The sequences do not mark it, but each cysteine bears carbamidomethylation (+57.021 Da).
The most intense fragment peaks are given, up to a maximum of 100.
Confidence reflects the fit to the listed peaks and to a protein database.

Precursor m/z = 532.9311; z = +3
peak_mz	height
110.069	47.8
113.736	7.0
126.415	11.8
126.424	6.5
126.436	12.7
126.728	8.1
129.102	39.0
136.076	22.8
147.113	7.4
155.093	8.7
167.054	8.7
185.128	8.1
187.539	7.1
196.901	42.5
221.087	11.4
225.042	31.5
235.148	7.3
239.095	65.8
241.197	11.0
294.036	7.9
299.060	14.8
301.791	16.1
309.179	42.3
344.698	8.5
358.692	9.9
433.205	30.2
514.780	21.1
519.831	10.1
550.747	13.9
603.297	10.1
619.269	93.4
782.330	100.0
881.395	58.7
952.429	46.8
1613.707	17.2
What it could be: {"HKEHIAVYGEGNDK": "probable, 90%"}
Modifications: none
Formula: C69H105N21O23
Share of listed intensity explained: 54%
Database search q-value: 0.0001
Order taken from the database: H1-I5, G9-E10, G11-D13
Identified fragments: 782.330 is y7 | 619.269 is y6 | 881.395 is y8 | 110.069 is Imm-H | 952.429 is y9 | 129.102 is y1-H2O | 433.205 is y4 | 136.076 is Imm-Y | 358.692 is b6(2+) | 185.128 is internal-IA | 147.113 is y1

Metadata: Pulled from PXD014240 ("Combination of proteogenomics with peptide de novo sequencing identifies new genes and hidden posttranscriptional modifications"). Origin (species): Sordaria macrospora. Protease for the digest: trypsin.